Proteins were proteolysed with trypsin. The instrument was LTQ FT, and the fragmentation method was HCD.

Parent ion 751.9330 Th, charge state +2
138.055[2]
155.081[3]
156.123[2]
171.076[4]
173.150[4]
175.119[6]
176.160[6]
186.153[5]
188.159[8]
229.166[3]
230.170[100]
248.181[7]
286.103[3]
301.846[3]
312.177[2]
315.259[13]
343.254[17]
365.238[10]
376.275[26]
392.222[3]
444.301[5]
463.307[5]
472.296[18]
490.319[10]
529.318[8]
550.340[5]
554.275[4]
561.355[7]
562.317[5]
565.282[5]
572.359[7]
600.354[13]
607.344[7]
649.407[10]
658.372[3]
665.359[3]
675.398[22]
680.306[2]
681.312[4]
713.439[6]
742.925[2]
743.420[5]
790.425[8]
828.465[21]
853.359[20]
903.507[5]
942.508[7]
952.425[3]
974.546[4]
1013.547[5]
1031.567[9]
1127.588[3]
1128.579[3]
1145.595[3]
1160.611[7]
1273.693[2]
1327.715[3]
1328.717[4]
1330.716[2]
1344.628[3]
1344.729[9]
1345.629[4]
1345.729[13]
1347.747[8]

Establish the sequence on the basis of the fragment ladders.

Precursor (2+) at m/z 751.9330: neutral mass 1501.851 Da.

Start at 19.018 (water plus a proton) and follow the y series from the C-terminus:
y1 376.275: +357.257 = K(+229.16)
y2 490.319: +114.044 = N
y3 561.355: +71.036 = A
y4 675.398: +114.043 = N
y5 790.425: +115.027 = D
y6 903.507: +113.082 = L/I
y7 974.546: +71.039 = A
y8 1031.567: +57.021 = G
y9 1160.611: +129.044 = E
End of the y ladder to MH+: 342.25 = L/I with the terminal +229.16

b ladder (N-terminus first), start = proton (1.007):
b1 343.254: +342.247 = L/I with the terminal +229.16
b2 472.296: +129.042 = E
b3 529.318: +57.022 = G
b4 600.354: +71.036 = A
b5 713.439: +113.085 = L/I
b6 828.465: +115.026 = D
b7 942.508: +114.043 = N
b8 1013.547: +71.039 = A
b9 1127.588: +114.041 = N
Going from the last b ion to the whole peptide (MH+ minus water): 357.26 = K(+229.16)

The peptide that matches is [+229.1629]-LEGALDNANK[+229.1629], with a calculated mass of 1501.851 Da. The masses do not tell L from I, so that choice is not read from the ladders.

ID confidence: firm, 99%
Assignments:
mz,ion
376.275,y1
490.319,y2
561.355,y3
675.398,y4
790.425,y5
903.507,y6
974.546,y7
1031.567,y8
1160.611,y9
343.254,b1
472.296,b2
529.318,b3
600.354,b4
713.439,b5
828.465,b6
942.508,b7
1013.547,b8
1127.588,b9
658.372,y4-NH3
315.259,a1
444.301,a2
572.359,a4
742.925,precursor-H2O^2+
743.420,precursor-NH3^2+
230.170,intact tag